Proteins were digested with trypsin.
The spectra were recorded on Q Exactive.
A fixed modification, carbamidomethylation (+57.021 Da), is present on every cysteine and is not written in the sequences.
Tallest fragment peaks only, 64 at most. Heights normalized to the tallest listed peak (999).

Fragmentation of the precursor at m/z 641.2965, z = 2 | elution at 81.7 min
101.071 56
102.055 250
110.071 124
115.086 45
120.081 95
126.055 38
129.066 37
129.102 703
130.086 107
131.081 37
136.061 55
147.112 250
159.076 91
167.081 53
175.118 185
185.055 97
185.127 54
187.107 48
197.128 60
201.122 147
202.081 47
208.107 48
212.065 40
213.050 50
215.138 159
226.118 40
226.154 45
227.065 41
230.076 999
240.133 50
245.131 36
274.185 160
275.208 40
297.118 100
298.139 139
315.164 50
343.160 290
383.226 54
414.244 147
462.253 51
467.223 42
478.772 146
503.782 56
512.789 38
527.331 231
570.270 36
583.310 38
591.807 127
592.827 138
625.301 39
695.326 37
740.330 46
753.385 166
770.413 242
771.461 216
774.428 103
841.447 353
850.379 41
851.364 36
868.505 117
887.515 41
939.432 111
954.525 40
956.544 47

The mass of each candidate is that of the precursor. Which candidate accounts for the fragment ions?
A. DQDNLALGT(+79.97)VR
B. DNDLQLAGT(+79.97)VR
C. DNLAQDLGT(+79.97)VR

Final answer: C, DNLAQDLGT(+79.97)VR. Per candidate, the matched b and y ions number 3 for A, 3 for B and 7 for C.

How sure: secure, 99%
Matched peaks: 175.118 [y1]; 274.185 [y2]; 625.301 [y5]; 740.330 [y6]; 939.432 [y8]; 230.076 [b2]; 343.160 [b3]; 414.244 [y4-H3PO4]; 527.331 [y5-H3PO4]; 770.413 [y7-H3PO4]; 850.379 [y7-H2O]; 851.364 [y7-NH3]; 841.447 [y8-H3PO4]; 954.525 [y9-H3PO4]; 212.065 [b2-H2O]; 213.050 [b2-NH3]; 202.081 [a2]; 315.164 [a3]; 185.127 [int LA]; 101.071 [Q immonium]